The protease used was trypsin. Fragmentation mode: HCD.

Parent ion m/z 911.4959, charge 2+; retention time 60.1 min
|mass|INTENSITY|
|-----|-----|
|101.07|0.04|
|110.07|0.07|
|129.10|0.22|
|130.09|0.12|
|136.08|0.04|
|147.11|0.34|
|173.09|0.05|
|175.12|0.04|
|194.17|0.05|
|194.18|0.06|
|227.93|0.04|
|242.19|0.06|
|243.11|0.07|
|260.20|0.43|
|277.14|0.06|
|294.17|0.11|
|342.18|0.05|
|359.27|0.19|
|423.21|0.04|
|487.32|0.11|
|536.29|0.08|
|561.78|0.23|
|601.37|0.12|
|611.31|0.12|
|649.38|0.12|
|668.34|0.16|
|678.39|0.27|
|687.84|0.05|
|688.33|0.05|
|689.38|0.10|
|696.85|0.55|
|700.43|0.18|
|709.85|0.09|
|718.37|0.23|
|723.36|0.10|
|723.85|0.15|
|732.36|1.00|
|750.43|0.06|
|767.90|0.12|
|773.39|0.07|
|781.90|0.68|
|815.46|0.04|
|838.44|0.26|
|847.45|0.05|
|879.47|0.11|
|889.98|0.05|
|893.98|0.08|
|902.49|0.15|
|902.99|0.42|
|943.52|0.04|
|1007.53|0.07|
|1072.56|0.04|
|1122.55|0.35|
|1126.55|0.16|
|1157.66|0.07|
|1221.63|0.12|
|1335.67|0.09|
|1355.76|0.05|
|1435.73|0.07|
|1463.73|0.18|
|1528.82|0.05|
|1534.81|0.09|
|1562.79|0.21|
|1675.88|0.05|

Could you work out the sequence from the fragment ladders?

Taking the precursor at m/z 911.4959 with its charge of 2+, we get a neutral mass of 1820.977 Da.

Take water plus a proton (19.018) as the start and read the y series from the C-terminus:
y1 147.11: +128.09 = K
y2 260.20: +113.09 = L/I
y3 359.27: +99.07 = V
y? 487.32: +128.05 = maybe Q, or A + G; order not shown
y? 601.37: +114.05 = N
y? 700.43: +99.06 = V
y? 815.46: +115.03 = D
y? 943.52: +128.06 = Q
y? 1072.56: +129.04 = E
y? 1528.82: +456.26 = an unassigned stretch
From the end of the y ladder to the whole peptide (MH+): 293.16 = maybe H + R; order not shown

b ions, from the N-terminus, starting at a proton (1.007):
b2 294.17: +293.16 = maybe H + R; order not shown
b3 423.21: +129.04 = E
b4 536.29: +113.08 = L/I
b5 649.38: +113.09 = L/I
b6 750.43: +101.05 = T
b7 879.47: +129.04 = E
b8 1007.53: +128.06 = Q
b9 1122.55: +115.02 = D
b10 1221.63: +99.08 = V
b11 1335.67: +114.04 = N
b? 1463.73: +128.06 = maybe Q, or A + G; order not shown
b? 1562.79: +99.06 = V
b? 1675.88: +113.09 = L/I
The whole peptide (MH+ - H2O) lies 128.09 above the last b ion, matching K

Combined: [gap 293.16]ELLTEQDVN[gap 128.06]VLK. These steps give only the mass of each gap. Leu and Ile weigh the same, so both are written L.

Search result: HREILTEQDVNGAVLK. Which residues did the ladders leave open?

- HR: calculated 293.160, observed 293.16
- GA: calculated 128.059, observed 128.06
Its calculated mass is 1820.974 Da, and the precursor gives 1820.977.

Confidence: very high
Marked peaks: 101.07 imm. Q, 110.07 imm. H, 129.10 y1-H2O, 130.09 y1-NH3, 147.11 y1, 242.19 y2-H2O, 243.11 NGA internal, 260.20 y2, 277.14 b2-NH3, 294.17 b2, 342.18 VNGA internal, 359.27 y3, 423.21 b3, 487.32 y5, 536.29 b4, 561.78 b9 2+, 601.37 y6, 611.31 b10 2+, 649.38 b5, 668.34 b11 2+, 687.84 b12-H2O 2+, 688.33 b12-NH3 2+, 696.85 b12 2+, 700.43 y7, 723.36 b13-H2O 2+, 723.85 b13-NH3 2+, 732.36 b13 2+, 750.43 b6, 773.39 b14-NH3 2+, 781.90 b14 2+, 815.46 y8, 838.44 b15 2+, 879.47 b7, 902.49 p-H2O 2+, 902.99 p-NH3 2+, 943.52 y9, 1007.53 b8, 1072.56 y10, 1122.55 b9, 1221.63 b10, 1335.67 b11, 1435.73 a13, 1463.73 b13, 1528.82 y14, 1534.81 a14, 1562.79 b14, 1675.88 b15